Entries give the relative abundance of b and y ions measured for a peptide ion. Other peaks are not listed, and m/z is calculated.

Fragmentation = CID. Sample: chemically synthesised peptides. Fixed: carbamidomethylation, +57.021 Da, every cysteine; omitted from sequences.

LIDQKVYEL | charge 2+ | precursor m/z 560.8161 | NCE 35
{227.18, 21} "b_2"
{261.14, 6} "y_2"
{342.20, 6} "b_3"
{424.21, 11} "y_3"
{447.73, 3} "y_7++"
{470.26, 4} "b_4"
{495.27, 33} "b_8++"
{504.27, 8} "y_8++"
{523.28, 4} "y_4"
{598.36, 5} "b_5"
{651.37, 7} "y_5"
{697.42, 20} "b_6"
{779.43, 10} "y_6"
{860.49, 29} "b_7"
{894.46, 100} "y_7"
{989.53, 27} "b_8"
{1007.54, 3} "y_8"

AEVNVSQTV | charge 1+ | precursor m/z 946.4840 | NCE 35
{300.16, 4} "b_3"
{347.19, 2} "y_3"
{414.20, 12} "b_4"
{434.22, 4} "y_4"
{513.27, 59} "b_5"
{533.29, 6} "y_5"
{600.30, 17} "b_6"
{647.34, 11} "y_6"
{728.36, 65} "b_7"
{746.40, 11} "y_7"
{829.41, 100} "b_8"
{875.45, 1} "y_8"

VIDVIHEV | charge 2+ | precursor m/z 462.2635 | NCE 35
{213.16, 26} "b_2"
{328.19, 9} "b_3"
{384.19, 7} "y_3"
{403.72, 5} "b_7++"
{412.73, 10} "y_7++"
{427.26, 8} "b_4"
{497.27, 15} "y_4"
{540.34, 3} "b_5"
{596.34, 9} "y_5"
{677.40, 2} "b_6"
{711.37, 100} "y_6"
{806.44, 2} "b_7"
{824.45, 2} "y_7"